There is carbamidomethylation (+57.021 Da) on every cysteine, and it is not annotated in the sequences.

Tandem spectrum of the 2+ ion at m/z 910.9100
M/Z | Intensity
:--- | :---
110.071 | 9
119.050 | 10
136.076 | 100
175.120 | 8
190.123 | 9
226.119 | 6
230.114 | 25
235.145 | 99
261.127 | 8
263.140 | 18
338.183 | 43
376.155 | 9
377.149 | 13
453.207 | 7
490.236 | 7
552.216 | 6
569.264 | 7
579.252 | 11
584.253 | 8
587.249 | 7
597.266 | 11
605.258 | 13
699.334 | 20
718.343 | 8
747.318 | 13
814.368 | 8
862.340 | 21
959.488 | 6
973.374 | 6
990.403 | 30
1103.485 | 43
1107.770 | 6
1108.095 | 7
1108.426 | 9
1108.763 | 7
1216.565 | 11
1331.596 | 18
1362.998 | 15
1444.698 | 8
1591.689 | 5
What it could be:
1. TQM(+15.99)LDILQDYMDYR [0.90]
PTMs: oxidation on M3
Monoisotopic mass: 1819.8121 Da
Intensity explained: 61%
Protein: Chromodomain-helicase-DNA-binding protein 1-like (CHD1L, Q86WJ1)
Measured neutral mass: 1819.805 Da
Stretches of unproven order: T1-Q2
Fragment ions: 175.120: y1+; 338.183: y2+; 453.207: y3+; 584.253: y4+; 747.318: y5+; 862.340: y6+; 990.403: y7+; 1103.485: y8+; 1216.565: y9+; 1331.596: y10+; 1444.698: y11+; 230.114: b2+; 377.149: b3+; 490.236: b4+; 605.258: b5+; 718.343: b6+; 959.488: b8+; 973.374: y7-NH3+; 587.249: b5-H2O+; 261.127: internal-M(+15.99)L; 376.155: internal-M(+15.99)LD; 136.076: immonium Y

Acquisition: Sample origin: Homo sapiens. Note that fragmentation was by HCD.